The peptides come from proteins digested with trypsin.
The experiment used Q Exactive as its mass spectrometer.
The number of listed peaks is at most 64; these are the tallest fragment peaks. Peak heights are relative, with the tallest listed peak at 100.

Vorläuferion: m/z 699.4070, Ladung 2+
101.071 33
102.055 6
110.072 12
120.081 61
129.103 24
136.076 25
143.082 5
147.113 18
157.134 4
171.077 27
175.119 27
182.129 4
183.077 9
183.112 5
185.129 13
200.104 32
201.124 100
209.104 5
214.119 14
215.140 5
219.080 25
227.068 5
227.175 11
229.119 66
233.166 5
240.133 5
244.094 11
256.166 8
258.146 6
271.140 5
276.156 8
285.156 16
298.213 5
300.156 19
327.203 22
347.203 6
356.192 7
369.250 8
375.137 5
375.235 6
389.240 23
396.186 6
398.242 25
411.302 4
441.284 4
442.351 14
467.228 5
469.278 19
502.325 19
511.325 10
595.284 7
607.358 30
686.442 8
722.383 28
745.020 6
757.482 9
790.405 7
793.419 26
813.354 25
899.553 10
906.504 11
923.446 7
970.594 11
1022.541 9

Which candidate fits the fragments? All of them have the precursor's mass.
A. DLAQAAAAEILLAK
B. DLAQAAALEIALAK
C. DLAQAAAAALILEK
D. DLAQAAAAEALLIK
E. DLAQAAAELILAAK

Select C (DLAQAAAAALILEK). Ion types: b and y; matched: 7 for A, 6 for B, 10 for C, 7 for D and 6 for E.

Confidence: very high
Annotation: 101.071 [imm. Q]; 102.055 [imm. E]; 129.103 [y1-H2O]; 147.113 [y1]; 201.124 [a2]; 214.119 [int AAA]; 229.119 [b2]; 256.166 [int AAL]; 258.146 [y2-H2O]; 271.140 [int AQA]; 276.156 [y2]; 285.156 [int AAAA]; 298.213 [int ALI]; 300.156 [b3]; 327.203 [int AAAL]; 369.250 [int AALI]; 389.240 [y3]; 502.325 [y4]; 686.442 [y6]; 757.482 [y7]; 899.553 [y9]; 970.594 [y10]
Apparently also in the isolation window: DMQDLADFIATR [z=2] - 175.119 [y1]; 347.203 [y3]; 375.137 [b3]; 607.358 [y5]; 722.383 [y6]; 793.419 [y7]; 906.504 [y8]